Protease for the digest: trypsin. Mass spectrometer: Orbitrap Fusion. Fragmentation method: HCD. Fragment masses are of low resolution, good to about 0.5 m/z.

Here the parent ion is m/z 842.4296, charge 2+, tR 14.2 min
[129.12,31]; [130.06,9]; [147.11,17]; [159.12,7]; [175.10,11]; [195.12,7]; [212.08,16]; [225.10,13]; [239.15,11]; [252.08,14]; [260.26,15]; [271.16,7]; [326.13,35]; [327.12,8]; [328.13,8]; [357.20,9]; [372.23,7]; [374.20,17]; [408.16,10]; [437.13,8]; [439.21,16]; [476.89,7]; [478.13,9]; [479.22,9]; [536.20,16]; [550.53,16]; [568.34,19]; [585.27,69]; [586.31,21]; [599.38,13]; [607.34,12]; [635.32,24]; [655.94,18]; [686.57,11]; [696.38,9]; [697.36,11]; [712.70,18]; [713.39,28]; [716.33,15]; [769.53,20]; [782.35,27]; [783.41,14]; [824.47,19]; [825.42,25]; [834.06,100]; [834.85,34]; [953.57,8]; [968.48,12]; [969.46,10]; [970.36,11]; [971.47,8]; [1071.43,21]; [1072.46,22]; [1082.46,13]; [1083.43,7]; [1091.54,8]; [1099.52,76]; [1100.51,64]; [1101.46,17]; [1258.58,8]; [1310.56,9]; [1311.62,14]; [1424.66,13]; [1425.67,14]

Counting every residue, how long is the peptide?
14 amino acid residues.

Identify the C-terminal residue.
K, lysine.

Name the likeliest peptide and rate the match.
- RNHQVFSTEPNNLK | 0.99

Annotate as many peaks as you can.
1099.52: b9
585.27: y5
1100.51: b9 isotope
129.12: a1
782.35: b6
635.32: b5
586.31: y5 isotope
769.53: b13++
568.34: y5-NH3
655.94: b11++
374.20: y3
147.11: y1
536.20: b4
260.26: y2
783.41: b6 isotope
1425.67: b12 isotope
1424.66: b12
1082.46: b9-NH3
607.34: a5
697.36: y6-NH3
970.36: b8
408.16: b3
1310.56: b11
357.20: y3-NH3
696.38: y6-H2O
971.47: b8 isotope
953.57: b8-NH3
1258.58: y11-H2O
476.89: b8-H2O++
1083.43: b9-NH3 isotope
271.16: b2

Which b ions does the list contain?
b2, b3, b4, b5, b6, b8, b9, b11, b12 and b13.

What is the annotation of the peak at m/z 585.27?
The ion observed at m/z 585.27 is y5. It represents the last 5 residues (PNNLK), charge 1+.